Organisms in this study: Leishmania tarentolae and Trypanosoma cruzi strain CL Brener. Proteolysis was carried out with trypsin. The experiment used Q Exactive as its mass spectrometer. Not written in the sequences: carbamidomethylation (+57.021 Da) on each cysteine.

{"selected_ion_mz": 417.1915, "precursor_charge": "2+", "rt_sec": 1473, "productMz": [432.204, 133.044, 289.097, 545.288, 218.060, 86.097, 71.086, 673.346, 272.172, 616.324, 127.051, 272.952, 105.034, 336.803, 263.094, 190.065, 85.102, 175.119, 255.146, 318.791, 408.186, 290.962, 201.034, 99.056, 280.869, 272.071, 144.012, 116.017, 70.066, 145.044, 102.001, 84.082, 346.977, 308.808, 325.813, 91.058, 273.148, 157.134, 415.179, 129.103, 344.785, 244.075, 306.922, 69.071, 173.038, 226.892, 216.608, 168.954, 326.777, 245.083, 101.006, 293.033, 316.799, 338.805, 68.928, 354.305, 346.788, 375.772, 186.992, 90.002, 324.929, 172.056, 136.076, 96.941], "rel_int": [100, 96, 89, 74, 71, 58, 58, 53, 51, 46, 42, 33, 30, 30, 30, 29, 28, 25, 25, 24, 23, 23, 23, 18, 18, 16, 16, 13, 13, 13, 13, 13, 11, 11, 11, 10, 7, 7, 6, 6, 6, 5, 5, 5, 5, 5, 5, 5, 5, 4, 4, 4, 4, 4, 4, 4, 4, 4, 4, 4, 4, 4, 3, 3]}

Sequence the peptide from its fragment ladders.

Precursor m/z = 417.1915, charge = 2+, neutral mass = 832.368 Da.

Stepping through the y ions from the C-terminus, beginning from water plus a proton (19.018):
y1 175.119: +156.101 = R
y2 272.172: +97.053 = P
y3 432.204: +160.032 = C(+57.02)
y4 545.288: +113.084 = L/I
y5 616.324: +71.036 = A
y6 673.346: +57.022 = G
Whole peptide (MH+) minus the last y ion: 160.03 = C(+57.02)

The b-ion series, read from the N-terminus, with a start of 1.007 (one proton):
b2 218.060: +217.053 = a gap that may be C(+57.02) + G (this step gives no order)
b3 289.097: +71.037 = A

Matched peptide: CGAICPR. Calculated mass: 832.368 Da. The ladders do not distinguish L from I.

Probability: 99%
Peaks accounted for:
m/z 432.204: y3
m/z 133.044: a1
m/z 289.097: b3
m/z 545.288: y4
m/z 218.060: b2
m/z 86.097: imm L/I
m/z 673.346: y6
m/z 272.172: y2
m/z 616.324: y5
m/z 190.065: a2
m/z 175.119: y1
m/z 255.146: y2-17
m/z 408.186: precursor-18(2+)
m/z 70.066: imm P
m/z 273.148: y4(2+)
m/z 415.179: y3-17